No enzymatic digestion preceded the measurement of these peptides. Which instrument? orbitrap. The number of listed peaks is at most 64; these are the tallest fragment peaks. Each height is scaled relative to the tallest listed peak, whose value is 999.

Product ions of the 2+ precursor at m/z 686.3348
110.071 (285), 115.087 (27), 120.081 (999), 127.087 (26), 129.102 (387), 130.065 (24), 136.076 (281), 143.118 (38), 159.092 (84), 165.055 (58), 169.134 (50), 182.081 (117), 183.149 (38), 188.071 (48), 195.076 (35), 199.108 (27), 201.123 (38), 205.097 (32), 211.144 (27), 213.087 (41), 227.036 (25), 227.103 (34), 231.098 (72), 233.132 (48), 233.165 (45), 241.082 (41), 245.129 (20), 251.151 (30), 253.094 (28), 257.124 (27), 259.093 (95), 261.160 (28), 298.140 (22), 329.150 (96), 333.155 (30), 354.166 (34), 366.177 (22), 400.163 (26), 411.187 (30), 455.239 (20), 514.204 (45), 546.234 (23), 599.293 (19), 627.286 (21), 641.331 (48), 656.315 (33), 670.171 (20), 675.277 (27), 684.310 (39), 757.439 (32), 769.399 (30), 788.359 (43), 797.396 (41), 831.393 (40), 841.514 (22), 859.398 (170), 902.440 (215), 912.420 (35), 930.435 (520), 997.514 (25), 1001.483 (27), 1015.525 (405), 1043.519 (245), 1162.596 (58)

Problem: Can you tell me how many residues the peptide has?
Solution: 11 residues in total.

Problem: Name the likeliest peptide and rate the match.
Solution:
1) EEMRELAALFY [99%]

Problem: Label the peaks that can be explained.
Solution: 182.081 y1; 329.150 y2; 259.093 b2; 546.234 b4; 675.277 b5; 788.359 b6; 859.398 b7; 930.435 b8; 1043.519 b9; 241.082 b2-H2O; 912.420 b8-H2O; 231.098 a2; 902.440 a8; 1015.525 a9; 233.165 int(LF-CO); 261.160 int(LF); 120.081 Imm-F; 136.076 Imm-Y

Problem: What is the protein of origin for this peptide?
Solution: Proteasome adapter and scaffold protein ECM29 (ECPAS, Q5VYK3), residues 707 to 717.

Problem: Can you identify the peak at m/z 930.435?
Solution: m/z 930.435 is b8: the first 8 residues (EEMRELAA), charge 1+.

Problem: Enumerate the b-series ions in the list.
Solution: b2, b4, b5, b6, b7, b8 and b9.

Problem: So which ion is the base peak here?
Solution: The peak at m/z 120.081 belongs to Imm-F, i.e. the immonium ion of phenylalanine.